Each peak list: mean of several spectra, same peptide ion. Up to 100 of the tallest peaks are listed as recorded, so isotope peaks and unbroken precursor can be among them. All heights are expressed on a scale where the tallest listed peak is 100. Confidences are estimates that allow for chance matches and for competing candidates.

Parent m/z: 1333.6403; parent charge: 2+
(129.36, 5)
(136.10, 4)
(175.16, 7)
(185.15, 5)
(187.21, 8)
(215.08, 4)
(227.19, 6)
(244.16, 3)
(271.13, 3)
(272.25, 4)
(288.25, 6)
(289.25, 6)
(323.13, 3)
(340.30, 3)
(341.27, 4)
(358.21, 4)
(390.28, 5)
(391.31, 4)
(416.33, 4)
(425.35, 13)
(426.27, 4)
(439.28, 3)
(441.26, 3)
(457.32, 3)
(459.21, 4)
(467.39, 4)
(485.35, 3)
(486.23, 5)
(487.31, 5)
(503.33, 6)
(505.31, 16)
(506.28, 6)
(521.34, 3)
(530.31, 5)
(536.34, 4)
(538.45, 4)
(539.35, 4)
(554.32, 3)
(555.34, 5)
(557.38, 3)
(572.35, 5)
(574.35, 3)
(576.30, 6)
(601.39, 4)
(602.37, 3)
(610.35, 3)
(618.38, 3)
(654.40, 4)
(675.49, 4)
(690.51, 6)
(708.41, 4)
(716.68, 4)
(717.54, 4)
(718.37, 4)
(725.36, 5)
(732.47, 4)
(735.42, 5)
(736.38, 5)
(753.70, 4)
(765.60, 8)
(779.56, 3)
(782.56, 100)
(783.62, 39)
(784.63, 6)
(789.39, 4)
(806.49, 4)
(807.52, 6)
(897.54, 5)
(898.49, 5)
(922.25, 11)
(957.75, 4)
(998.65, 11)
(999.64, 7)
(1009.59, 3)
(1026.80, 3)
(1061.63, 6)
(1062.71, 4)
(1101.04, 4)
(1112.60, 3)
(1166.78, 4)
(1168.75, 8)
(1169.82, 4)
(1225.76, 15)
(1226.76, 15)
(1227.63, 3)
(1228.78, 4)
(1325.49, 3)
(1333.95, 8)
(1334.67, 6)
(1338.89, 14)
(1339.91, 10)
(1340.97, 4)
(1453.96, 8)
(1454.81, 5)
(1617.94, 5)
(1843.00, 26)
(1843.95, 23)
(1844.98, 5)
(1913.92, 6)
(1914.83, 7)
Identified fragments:
  782.56 y6
  783.62 y6 isotope
  1843.00 y16
  1843.95 y16 isotope
  1225.76 y11
  1338.89 y12
  425.35 y3
  922.25 y16++
  998.65 y8
  1339.91 y12 isotope
  1453.96 y13
  1168.75 y10
  187.21 a2
  765.60 y6-NH3
  999.64 y8 isotope
  175.16 y1
  503.33 b5
  807.52 b8-NH3
  288.25 y2
  1454.81 y13 isotope
  897.54 y7
  725.36 a7
  735.42 b7-H2O
  486.23 b5-NH3
  572.35 b6-H2O
  416.33 b4
  806.49 b8-H2O
  136.10 imm(Y)
  1169.82 y10 isotope
  426.27 y3 isotope
  538.45 y4
  521.34 y4-NH3
  485.35 b5-H2O
Candidate peptides: {"DVSNSSYAPEYDIGGITDPFLHIR": "confident, 99%"}
PTMs: none; Theoretical neutral mass: 2665.2660 Da; Backbone bonds with an ion: 14 of 23; Order taken from the database: D1-N4, S6-A8, P9-Y11, G15-I16, P19-F20

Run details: Sampled organism(s): Zea mays. Fragmentation type: HCD. Expect fragment mass errors of up to 0.5 m/z.